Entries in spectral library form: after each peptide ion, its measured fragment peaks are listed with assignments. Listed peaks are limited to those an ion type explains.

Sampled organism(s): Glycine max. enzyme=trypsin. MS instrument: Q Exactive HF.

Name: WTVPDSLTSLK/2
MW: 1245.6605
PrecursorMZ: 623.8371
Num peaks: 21
86.097 13 L/I immonium
129.102 8 y(1)-H2O
147.113 14 y(1)
159.092 72 W immonium
213.087 7 int. PD
260.139 18 a(2)
270.123 100 b(2)-H2O
288.134 31 b(2)
300.119 14 int. PDS
347.228 13 y(3)
369.192 22 b(3)-H2O
413.202 7 int. TVPD
430.739 21 y(8)(2+)
448.276 18 y(4)
514.251 6 int. PDSLT
648.392 20 y(6)
763.420 10 y(7)
842.462 7 y(8)-H2O
860.471 94 y(8)
959.539 22 y(9)
1060.589 8 y(10)
Confidence: high, 99%